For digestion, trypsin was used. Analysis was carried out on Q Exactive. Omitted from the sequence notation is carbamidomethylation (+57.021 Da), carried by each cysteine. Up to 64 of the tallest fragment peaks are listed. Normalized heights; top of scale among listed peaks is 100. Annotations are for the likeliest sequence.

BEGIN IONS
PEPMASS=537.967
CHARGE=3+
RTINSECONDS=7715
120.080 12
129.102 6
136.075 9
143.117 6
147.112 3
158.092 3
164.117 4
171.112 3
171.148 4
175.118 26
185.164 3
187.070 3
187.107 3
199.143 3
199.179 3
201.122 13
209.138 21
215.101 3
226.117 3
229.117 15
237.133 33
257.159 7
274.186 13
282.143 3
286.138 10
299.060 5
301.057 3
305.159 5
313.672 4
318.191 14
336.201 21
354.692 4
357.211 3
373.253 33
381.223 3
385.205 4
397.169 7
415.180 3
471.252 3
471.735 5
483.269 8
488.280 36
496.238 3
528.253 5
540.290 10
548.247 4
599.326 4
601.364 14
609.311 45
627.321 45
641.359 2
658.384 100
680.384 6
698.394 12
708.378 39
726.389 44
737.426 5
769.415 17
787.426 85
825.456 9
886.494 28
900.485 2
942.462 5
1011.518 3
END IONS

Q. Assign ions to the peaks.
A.
y1: 175.118
y2: 274.186
y3: 373.253
y4: 488.280
y5: 601.364
y6: 658.384
y7: 787.426
y8: 886.494
b2: 237.133
b3: 336.201
b4: 483.269
b5: 540.290
b6: 627.321
b7: 726.389
b8: 825.456
b10: 1011.518
y1-NH3: 158.092
y2-NH3: 257.159
y4-NH3: 471.252
y6-NH3: 641.359
y7-H2O: 769.415
b3-H2O: 318.191
b6-H2O: 609.311
b6-H2O(2+): 305.159
b7-H2O: 708.378
b7-H2O(2+): 354.692
a2: 209.138
a6: 599.326
a7: 698.394
internal GL-CO: 143.117
internal GL: 171.112
internal VV-CO: 171.148
internal EG: 187.070
internal SV: 187.107
internal VV: 199.143
internal VE-CO: 201.122
internal DV: 215.101
internal VE: 229.117
internal VEG: 286.138
internal VVEG: 385.205
internal EGLD: 415.180
immonium F: 120.080

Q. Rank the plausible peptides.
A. HVVFGSVVEGLDVVR (prob. 99%)

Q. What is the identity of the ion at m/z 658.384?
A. m/z: 658.384 | Ion: y6 | Description: the last 6 residues (GLDVVR), charge 1+

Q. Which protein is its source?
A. Peptidyl-prolyl cis-trans isomerase (LOC115592637, A0A671YJV0), residues 135 to 149.

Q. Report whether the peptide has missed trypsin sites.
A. No, none.